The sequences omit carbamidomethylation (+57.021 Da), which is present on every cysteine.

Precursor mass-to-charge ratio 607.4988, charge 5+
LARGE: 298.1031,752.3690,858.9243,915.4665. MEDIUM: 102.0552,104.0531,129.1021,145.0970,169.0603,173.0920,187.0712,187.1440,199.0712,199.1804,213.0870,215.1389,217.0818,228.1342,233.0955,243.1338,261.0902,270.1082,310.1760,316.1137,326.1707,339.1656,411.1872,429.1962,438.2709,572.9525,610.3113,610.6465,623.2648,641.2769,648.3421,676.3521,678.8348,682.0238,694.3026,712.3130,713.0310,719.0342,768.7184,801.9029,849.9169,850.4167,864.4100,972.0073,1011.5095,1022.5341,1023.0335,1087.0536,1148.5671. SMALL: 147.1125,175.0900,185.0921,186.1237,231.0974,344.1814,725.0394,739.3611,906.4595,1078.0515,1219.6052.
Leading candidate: [+42.0106]-GSELETAMETLINVFHAHSGKEGDKYK
Confidence in the match: almost certain
Modified residues: acetylation on the N-terminus; Molecular formula: C132H205N35O45S; Monoisotopic mass: 3032.4550 Da; Mass error: +0.9 ppm; Cleavages seen: 19 of 26; Protein: Protein S100-A1 (S100A1, P23297); Protein positions: 2-28; Observed mass: 3032.458 Da; Residues the ladder does not order: G1-S2, E5-A7, S19-K21, E22-D24
Assignments: 147.1125 is y1; 310.1760 is y2; 438.2709 is y3; 739.3611 is y6; 1011.5095 is y9; 1148.5671 is y10; 1219.6052 is y11; 678.8348 is y12 2+; 752.3690 is y13 2+; 801.9029 is y14 2+; 858.9243 is y15 2+; 572.9525 is y15 3+; 915.4665 is y16 2+; 610.6465 is y16 3+; 972.0073 is y17 2+; 648.3421 is y17 3+; 1022.5341 is y18 2+; 682.0238 is y18 3+; 1087.0536 is y19 2+; 725.0394 is y19 3+; 768.7184 is y20 3+; 187.0712 is b2; 316.1137 is b3; 429.1962 is b4; 129.1021 is y1-H2O; 906.4595 is y8-H2O; 849.9169 is y15-H2O 2+; 1078.0515 is y19-H2O 2+; 169.0603 is b2-H2O; 298.1031 is b3-H2O; 411.1872 is b4-H2O; 641.2769 is b6-H2O; 712.3130 is b7-H2O; 145.0970 is internal TA-CO; 173.0920 is internal TA; 186.1237 is internal GK; 187.1440 is internal TL-CO; 199.0712 is internal SE-H2O; 213.0870 is internal ET-H2O; 215.1389 is internal TL; 217.0818 is internal SE; 228.1342 is internal IN; 231.0974 is internal ET; 233.0955 is internal ME-CO; 243.1338 is internal EL; 261.0902 is internal ME; 326.1707 is internal LET-H2O; 344.1814 is internal LET; 102.0552 is Imm-E; 104.0531 is Imm-M; 850.4167 is y15-H2O 2+ isotope; 1023.0335 is y18 2+ isotope

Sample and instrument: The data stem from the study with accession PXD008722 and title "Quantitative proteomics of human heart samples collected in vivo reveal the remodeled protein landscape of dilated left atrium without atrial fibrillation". Sample origin: Homo sapiens. Experimental condition: material: right atrium biopsy; clinical group: mitral valve regurgitation; fraction: 5. The enzyme used for digestion was trypsin. MS/MS on Q Exactive, fragmentation by HCD.